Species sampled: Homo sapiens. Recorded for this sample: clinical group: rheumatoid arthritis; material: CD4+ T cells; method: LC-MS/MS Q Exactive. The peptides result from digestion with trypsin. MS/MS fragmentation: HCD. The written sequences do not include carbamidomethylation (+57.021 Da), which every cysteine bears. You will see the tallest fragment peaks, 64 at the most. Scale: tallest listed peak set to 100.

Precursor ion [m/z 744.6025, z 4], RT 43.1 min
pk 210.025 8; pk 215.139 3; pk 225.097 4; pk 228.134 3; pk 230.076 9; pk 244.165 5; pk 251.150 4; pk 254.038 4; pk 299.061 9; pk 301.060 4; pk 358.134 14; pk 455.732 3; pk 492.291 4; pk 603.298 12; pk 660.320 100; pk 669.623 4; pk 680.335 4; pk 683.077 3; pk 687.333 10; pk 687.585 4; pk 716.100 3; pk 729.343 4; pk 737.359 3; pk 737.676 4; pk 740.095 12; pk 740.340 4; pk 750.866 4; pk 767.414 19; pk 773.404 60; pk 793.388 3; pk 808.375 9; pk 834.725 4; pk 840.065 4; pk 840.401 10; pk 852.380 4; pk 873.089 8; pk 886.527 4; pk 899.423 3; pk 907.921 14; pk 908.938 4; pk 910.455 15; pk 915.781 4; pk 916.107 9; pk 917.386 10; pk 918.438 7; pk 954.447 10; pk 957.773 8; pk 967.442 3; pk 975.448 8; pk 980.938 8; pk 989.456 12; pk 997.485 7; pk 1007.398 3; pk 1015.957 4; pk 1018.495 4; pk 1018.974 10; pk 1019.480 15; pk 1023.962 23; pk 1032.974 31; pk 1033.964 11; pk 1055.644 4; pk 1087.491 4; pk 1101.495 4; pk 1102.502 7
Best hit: NDQVYQPLRDRDDAQYSHLGGNWAR isolated at M+1 [probable, 90%]
Modified residues: none
Calculated monoisotopic mass: 2973.3866 Da
Species: Homo sapiens
Precursor neutral mass: 2974.381 Da (M+1 peak)
Fragment annotation:
pk 210.025 8 n/a; pk 215.139 3 n/a; pk 225.097 4 int SH; pk 228.134 3 int QV; pk 230.076 9 b2+; pk 244.165 5 n/a; pk 251.150 4 int HL; pk 254.038 4 n/a; pk 299.061 9 n/a; pk 301.060 4 n/a; pk 358.134 14 b3+; pk 455.732 3 y8++; pk 492.291 4 n/a; pk 603.298 12 y5+; pk 660.320 100 y6+; pk 669.623 4 n/a; pk 680.335 4 y12++; pk 683.077 3 n/a; pk 687.333 10 n/a; pk 687.585 4 n/a; pk 716.100 3 n/a; pk 729.343 4 n/a; pk 737.359 3 n/a; pk 737.676 4 n/a; pk 740.095 12 precursor-NH3++++; pk 740.340 4 precursor-NH3++++ 13C; pk 750.866 4 b12++; pk 767.414 19 n/a; pk 773.404 60 y7+; pk 793.388 3 n/a; pk 808.375 9 b13++; pk 834.725 4 n/a; pk 840.065 4 y21+++; pk 840.401 10 y21+++ 13C; pk 852.380 4 n/a; pk 873.089 8 y22+++; pk 886.527 4 n/a; pk 899.423 3 b15-NH3++; pk 907.921 14 b15++; pk 908.938 4 n/a; pk 910.455 15 y8+; pk 915.781 4 y23+++; pk 916.107 9 n/a; pk 917.386 10 n/a; pk 918.438 7 n/a; pk 954.447 10 n/a; pk 957.773 8 n/a; pk 967.442 3 n/a; pk 975.448 8 n/a; pk 980.938 8 b16-NH3++; pk 989.456 12 b16++; pk 997.485 7 y9+; pk 1007.398 3 n/a; pk 1015.957 4 n/a; pk 1018.495 4 n/a; pk 1018.974 10 n/a; pk 1019.480 15 n/a; pk 1023.962 23 b17-H2O++; pk 1032.974 31 b17++; pk 1033.964 11 n/a; pk 1055.644 4 n/a; pk 1087.491 4 n/a; pk 1101.495 4 b18++; pk 1102.502 7 n/a